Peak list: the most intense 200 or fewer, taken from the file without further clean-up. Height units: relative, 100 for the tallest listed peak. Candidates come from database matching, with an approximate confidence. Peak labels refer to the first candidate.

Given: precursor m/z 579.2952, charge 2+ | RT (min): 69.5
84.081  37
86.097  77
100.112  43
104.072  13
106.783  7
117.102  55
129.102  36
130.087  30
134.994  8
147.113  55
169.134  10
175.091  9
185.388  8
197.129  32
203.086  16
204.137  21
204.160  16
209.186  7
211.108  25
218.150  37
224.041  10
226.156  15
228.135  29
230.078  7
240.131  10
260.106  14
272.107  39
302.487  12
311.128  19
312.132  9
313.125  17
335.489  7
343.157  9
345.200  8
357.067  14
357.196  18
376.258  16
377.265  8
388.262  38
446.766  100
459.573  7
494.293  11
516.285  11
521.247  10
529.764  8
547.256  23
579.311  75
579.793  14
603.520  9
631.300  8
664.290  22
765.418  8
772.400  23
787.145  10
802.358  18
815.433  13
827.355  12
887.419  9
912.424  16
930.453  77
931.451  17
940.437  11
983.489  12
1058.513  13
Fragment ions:
ion	m/z
y1	147.113
y2	218.150
y4	494.293
y5	631.300
y7	815.433
y8	930.453
y9	1058.513
y9 2+	529.764
b2	228.135
b3	343.157
b6	664.290
b7	827.355
b8	940.437
y1-H2O	129.102
y1-NH3	130.087
y9-NH3 2+	521.247
b2-NH3	211.108
immonium K-NH3	84.081
immonium L/I	86.097
y8 iso1	931.451
Peptide call: VQDAIDYIAK, carrying a sodium ion in place of a proton (+21.982 Da) at an undetermined site [strong]
Source protein: Acyl carrier protein (acpP, A0A2Z6B0G4); Taxon: Desulfovibrio ferrophilus

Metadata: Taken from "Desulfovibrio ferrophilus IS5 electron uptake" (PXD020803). The biological source of the sample is Desulfovibrio ferrophilus. Whole cells lysed with SDS, trypsin digestion, formic acid quench, C18 spin-column desalting; Acquity M-Class UPLC with Orbitrap Q Exactive HF-X; Byonic database search. The proteins were cleaved with trypsin.